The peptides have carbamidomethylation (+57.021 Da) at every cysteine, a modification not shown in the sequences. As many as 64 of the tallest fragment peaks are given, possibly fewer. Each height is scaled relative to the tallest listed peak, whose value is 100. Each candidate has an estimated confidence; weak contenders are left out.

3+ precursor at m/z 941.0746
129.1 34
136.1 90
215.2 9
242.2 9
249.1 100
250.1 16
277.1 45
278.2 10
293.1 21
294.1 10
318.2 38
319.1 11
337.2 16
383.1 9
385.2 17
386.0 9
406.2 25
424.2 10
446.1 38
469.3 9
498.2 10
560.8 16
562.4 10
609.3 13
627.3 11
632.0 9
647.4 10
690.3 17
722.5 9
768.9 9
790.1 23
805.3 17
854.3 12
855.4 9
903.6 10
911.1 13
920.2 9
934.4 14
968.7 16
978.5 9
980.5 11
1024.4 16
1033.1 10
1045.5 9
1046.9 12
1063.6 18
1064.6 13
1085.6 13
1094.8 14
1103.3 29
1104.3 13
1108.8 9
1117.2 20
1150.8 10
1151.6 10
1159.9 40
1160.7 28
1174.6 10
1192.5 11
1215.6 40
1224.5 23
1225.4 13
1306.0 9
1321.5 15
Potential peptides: {"LYELS(ph)AEDLEKEEEEEDEDKGGGK": "very strong"}
Molecular formula: C114H178N27O54P | Theoretical neutral mass: 2820.1750 Da | Precursor error: +9.6 ppm | Matched intensity: 52% | Protein match: Signal transduction protein MDG1 (MDG1, P53885) | Residues: 229-252 | Protein's organism: Saccharomyces cerevisiae
Fragment matches:
- 129.1: y1-H2O
- 136.1: Imm-Y
- 249.1: a2
- 277.1: b2
- 318.2: y4
- 406.2: b3
- 446.1: y5
- 690.3: y7
- 790.1: y14^2
- 805.3: y8
- 854.3: y15^2
- 903.6: y23^3
- 911.1: y16^2
- 934.4: y9
- 968.7: y17^2
- 1033.1: y18^2
- 1045.5: y10-H2O
- 1063.6: y10
- 1064.6: y10 iso1
- 1159.9: y21-H3PO4^2
- 1192.5: y11
- 1321.5: y12

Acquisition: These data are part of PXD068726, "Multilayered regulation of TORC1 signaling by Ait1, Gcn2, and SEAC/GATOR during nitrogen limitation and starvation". Sample origin: Saccharomyces cerevisiae. Protease for the digest: trypsin. These spectra were measured on Orbitrap Fusion Lumos. Fragment tolerance: 0.5 m/z.